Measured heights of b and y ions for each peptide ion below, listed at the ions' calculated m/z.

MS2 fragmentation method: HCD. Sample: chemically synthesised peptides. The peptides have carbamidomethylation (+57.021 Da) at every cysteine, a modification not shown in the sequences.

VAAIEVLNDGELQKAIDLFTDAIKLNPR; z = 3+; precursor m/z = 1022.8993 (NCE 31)
- 171.113 (35) b2
- 175.119 (4) y1
- 242.150 (100) b3
- 272.172 (19) y2
- 314.200 (3) y5²⁺
- 355.234 (27) b4
- 386.215 (22) y3
- 406.261 (8) y7²⁺
- 463.775 (3) y8²⁺
- 484.277 (67) b5
- 499.299 (19) y4
- 514.298 (13) y9²⁺
- 583.345 (45) b6
- 587.833 (9) y10²⁺
- 627.394 (29) y5
- 644.375 (11) y11²⁺
- 696.429 (14) b7
- 701.888 (9) y12²⁺
- 740.478 (13) y6
- 740.904 (4) b14²⁺
- 758.430 (6) y13²⁺
- 776.422 (5) b15²⁺
- 793.949 (6) y14²⁺
- 810.472 (4) b8
- 811.515 (26) y7
- 857.996 (14) y15²⁺
- 890.478 (4) b17²⁺
- 922.025 (7) y16²⁺
- 925.499 (7) b9
- 926.542 (17) y8
- 978.568 (12) y17²⁺
- 1027.589 (28) y9
- 1043.089 (3) y18²⁺
- 1071.599 (44) y19²⁺
- 1111.563 (4) b11
- 1129.113 (18) y20²⁺
- 1174.658 (24) y10
- 1186.134 (67) y21²⁺
- 1242.677 (69) y22²⁺
- 1284.700 (3) b24²⁺
- 1287.742 (18) y11
- 1292.211 (41) y23²⁺
- 1356.732 (56) y24²⁺
- 1402.769 (24) y12
- 1413.274 (10) y25²⁺
- 1448.793 (8) y26²⁺
- 1515.853 (9) y13
- 1551.838 (3) b15
- 1586.890 (11) y14
- 1714.985 (4) y15

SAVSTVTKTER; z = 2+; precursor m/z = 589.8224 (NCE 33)
- 159.076 (27) b2
- 175.119 (25) y1
- 258.145 (23) b3
- 405.209 (9) y3
- 461.254 (33) y8²⁺
- 510.788 (31) y9²⁺
- 533.304 (11) y4
- 634.352 (45) y5
- 733.420 (29) y6
- 834.468 (37) y7
- 921.500 (100) y8
- 1020.568 (18) y9

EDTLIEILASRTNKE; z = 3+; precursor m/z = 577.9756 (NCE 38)
- 148.060 (15) y1
- 245.077 (49) b2
- 276.155 (19) y2
- 346.124 (29) b3
- 367.693 (3) y6²⁺
- 390.198 (3) y3
- 403.212 (16) y7²⁺
- 459.209 (5) b4
- 459.754 (41) y8²⁺
- 491.246 (4) y4
- 516.296 (31) y9²⁺
- 580.817 (27) y10²⁺
- 637.359 (20) y11²⁺
- 647.347 (10) y5
- 693.901 (3) y12²⁺
- 701.335 (1) b6
- 734.379 (42) y6
- 744.425 (1) y13²⁺
- 805.416 (100) y7
- 918.500 (98) y8
- 1031.584 (36) y9
- 1160.627 (26) y10
- 1273.711 (6) y11

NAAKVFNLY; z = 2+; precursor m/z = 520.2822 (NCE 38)
- 182.081 (100) y1
- 186.087 (52) b2
- 257.124 (27) b3
- 295.165 (17) y2
- 385.219 (9) b4
- 484.288 (18) b5
- 556.277 (1) y4
- 631.356 (11) b6
- 745.399 (12) b7
- 783.440 (2) y6
- 854.477 (3) y7
- 858.483 (1) b8
- 925.514 (1) y8

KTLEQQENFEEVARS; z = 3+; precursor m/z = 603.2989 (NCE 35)
- 106.050 (9) y1
- 230.150 (4) b2
- 262.151 (10) y2
- 333.188 (36) y3
- 343.234 (8) b3
- 432.257 (50) y4
- 472.277 (11) b4
- 559.777 (6) b9²⁺
- 561.299 (100) y5
- 600.335 (11) b5
- 690.342 (73) y6
- 728.394 (16) b6
- 837.410 (32) y7
- 857.436 (11) b7
- 951.453 (20) y8
- 971.479 (20) b8
- 1080.496 (5) y9

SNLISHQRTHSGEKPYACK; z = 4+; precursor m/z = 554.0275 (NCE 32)
- 147.113 (14) y1
- 202.082 (70) b2
- 307.143 (16) y2
- 315.166 (31) b3
- 319.652 (11) y5²⁺
- 378.181 (11) y3
- 383.699 (5) y6²⁺
- 520.247 (10) y9²⁺
- 521.256 (11) y13³⁺
- 541.244 (7) y4
- 566.943 (30) y14³⁺
- 595.953 (100) y15³⁺
- 631.323 (10) b11²⁺
- 633.648 (71) y16³⁺
- 638.297 (34) y5
- 639.301 (15) y11²⁺
- 671.343 (53) y17³⁺
- 724.355 (7) b13²⁺
- 781.381 (10) y13²⁺
- 788.403 (10) b14²⁺
- 849.910 (8) y14²⁺
- 893.426 (19) y15²⁺
- 1039.488 (7) y9

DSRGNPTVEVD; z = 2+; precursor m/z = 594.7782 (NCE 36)
- 134.045 (21) y1
- 233.113 (24) y2
- 314.146 (4) b6²⁺
- 359.167 (4) b3
- 362.156 (2) y3
- 364.670 (10) b7²⁺
- 414.204 (3) b8²⁺
- 416.189 (1) b4
- 478.725 (4) b9²⁺
- 530.232 (41) b5
- 627.284 (2) b6
- 728.332 (40) b7
- 827.401 (41) b8
- 956.443 (100) b9

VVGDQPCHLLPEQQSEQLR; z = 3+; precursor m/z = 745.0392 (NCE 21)
- 175.119 (3) y1
- 199.144 (33) b2
- 256.166 (3) b3
- 288.203 (2) y2
- 371.193 (6) b4
- 380.701 (1) y6²⁺
- 416.262 (3) y3
- 444.730 (4) y7²⁺
- 499.251 (11) b5
- 503.742 (13) b9²⁺
- 545.304 (4) y4
- 557.778 (100) y9²⁺
- 560.284 (36) b10²⁺
- 608.811 (1) b11²⁺
- 614.320 (5) y10²⁺
- 632.336 (16) y5
- 673.332 (6) b12²⁺
- 737.361 (8) b13²⁺
- 760.395 (10) y6
- 801.391 (7) b14²⁺
- 819.407 (1) y13²⁺
- 844.907 (2) b15²⁺
- 867.933 (35) y14²⁺
- 888.453 (8) y7
- 893.393 (2) b8
- 909.428 (2) b16²⁺
- 931.963 (7) y15²⁺
- 989.476 (4) y16²⁺
- 1006.477 (5) b9
- 1017.496 (3) y8
- 1017.987 (88) y17²⁺
- 1067.521 (5) y18²⁺
- 1114.549 (43) y9
- 1119.562 (34) b10
- 1227.633 (3) y10
- 1345.657 (2) b12

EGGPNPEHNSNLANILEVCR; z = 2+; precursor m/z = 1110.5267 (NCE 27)
- 175.119 (32) y1
- 335.150 (33) y2
- 434.218 (38) y3
- 455.188 (23) b5
- 563.261 (43) y4
- 676.345 (45) y5
- 681.284 (26) b7
- 770.388 (22) y13²⁺
- 789.429 (11) y6
- 818.343 (42) b8
- 883.436 (100) y15²⁺
- 903.472 (33) y7
- 974.509 (36) y8
- 988.984 (33) y17²⁺
- 1017.495 (64) y18²⁺
- 1046.005 (56) y19²⁺
- 1087.593 (19) y9
- 1133.461 (13) b11
- 1201.636 (21) y10
- 1246.545 (23) b12
- 1288.668 (41) y11
- 1317.582 (11) b13
- 1402.711 (63) y12
- 1431.625 (8) b14
- 1539.770 (38) y13
- 1544.709 (14) b15
- 1668.812 (11) y14
- 1765.865 (22) y15

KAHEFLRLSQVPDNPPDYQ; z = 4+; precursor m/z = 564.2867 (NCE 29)
- 147.076 (49) y1
- 200.139 (1) b2
- 310.140 (58) y2
- 337.198 (2) b3
- 404.228 (5) b10³⁺
- 466.241 (4) b4
- 522.219 (7) y4
- 541.809 (6) b9²⁺
- 545.958 (3) b14³⁺
- 605.838 (69) b10²⁺
- 613.309 (2) b5
- 619.272 (28) y5
- 655.372 (100) b11²⁺
- 703.899 (3) b12²⁺
- 726.393 (3) b6
- 733.315 (2) y6
- 761.412 (31) b13²⁺
- 818.434 (73) b14²⁺
- 866.960 (3) b15²⁺
- 945.395 (3) y8
- 973.000 (11) b17²⁺
- 1210.669 (2) b10
- 1309.738 (4) b11

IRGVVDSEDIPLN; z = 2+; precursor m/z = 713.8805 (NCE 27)
- 133.061 (6) y1
- 246.145 (5) y2
- 270.192 (1) b2
- 327.214 (1) b3
- 343.198 (100) y3
- 426.282 (1) b4
- 428.730 (1) b8²⁺
- 456.282 (2) y4
- 486.243 (6) b9²⁺
- 525.351 (2) b5
- 542.785 (3) b10²⁺
- 591.312 (8) b11²⁺
- 640.378 (3) b6
- 647.854 (1) b12²⁺
- 727.410 (1) b7
- 856.452 (1) b8
- 971.479 (32) b9
- 1084.563 (63) b10
- 1181.616 (1) b11
- 1294.700 (2) b12

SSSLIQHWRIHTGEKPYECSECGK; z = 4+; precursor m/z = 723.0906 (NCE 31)
- 147.113 (28) y1
- 175.071 (41) b2
- 204.134 (26) y2
- 262.103 (30) b3
- 364.165 (53) y3
- 375.187 (43) b4
- 488.271 (19) b5
- 493.208 (8) y4
- 548.288 (21) b9²⁺
- 565.218 (71) y9²⁺
- 580.240 (20) y5
- 616.330 (8) b6
- 650.965 (10) y16³⁺
- 673.360 (23) b11²⁺
- 674.350 (11) b17³⁺
- 712.991 (54) y17³⁺
- 717.364 (50) b18³⁺
- 740.270 (49) y6
- 758.677 (68) y18³⁺
- 772.821 (24) y13²⁺
- 801.364 (100) y19³⁺
- 816.916 (19) b14²⁺
- 839.058 (87) y20³⁺
- 869.313 (39) y7
- 876.753 (31) y21³⁺
- 880.963 (26) b15²⁺
- 905.764 (62) y22³⁺
- 934.774 (23) y23³⁺
- 1032.376 (15) y8
- 1129.429 (69) y9